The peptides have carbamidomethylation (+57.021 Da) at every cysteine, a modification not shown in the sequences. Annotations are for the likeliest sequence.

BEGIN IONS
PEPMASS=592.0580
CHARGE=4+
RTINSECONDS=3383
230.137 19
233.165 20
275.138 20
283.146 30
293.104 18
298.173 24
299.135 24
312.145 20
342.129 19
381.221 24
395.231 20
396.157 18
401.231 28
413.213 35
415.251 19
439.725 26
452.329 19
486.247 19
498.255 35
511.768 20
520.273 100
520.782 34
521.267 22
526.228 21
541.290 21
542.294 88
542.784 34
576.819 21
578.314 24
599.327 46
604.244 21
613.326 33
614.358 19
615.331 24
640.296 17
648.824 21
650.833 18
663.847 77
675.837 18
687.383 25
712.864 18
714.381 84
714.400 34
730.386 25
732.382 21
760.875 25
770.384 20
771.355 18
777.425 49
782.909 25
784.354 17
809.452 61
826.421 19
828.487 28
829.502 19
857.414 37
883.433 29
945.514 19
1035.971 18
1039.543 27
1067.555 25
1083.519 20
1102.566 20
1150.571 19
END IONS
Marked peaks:
m/z 342.129: int EPD
m/z 395.231: y3
m/z 498.255: int PDLTA
m/z 511.768: y9-NH3^2
m/z 520.273: y9^2
m/z 542.294: y4
m/z 542.784: b9^2
m/z 599.327: b10^2
m/z 613.326: y5
m/z 663.847: b11^2
m/z 714.381: y6
m/z 732.382: y13-H2O^2
m/z 760.875: b13-H2O^2
m/z 809.452: y7-H2O
m/z 826.421: b14^2
m/z 1039.543: y9
m/z 1150.571: y10-H2O
ID: MKPIHYNLSLEPDLTAFTFK 0.90
Calculated monoisotopic mass: 2364.2188 Da | Precursor error: -6.7 ppm | Species: Candidatus Lokiarchaeum | Order taken from the database: M1-S9, P12-L14, T18-K20

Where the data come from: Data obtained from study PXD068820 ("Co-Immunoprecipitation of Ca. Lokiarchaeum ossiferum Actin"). This sample is of Candidatus Lokiarchaeum ossiferum origin. Conditions of this sample: material: formaldehyde-crosslinked cell lysate; treatment: anti-Lokiactin antibody pull-down; extract: immunoprecipitation, on-bead digest. The digestion used trypsin. These spectra were measured on timsTOF HT.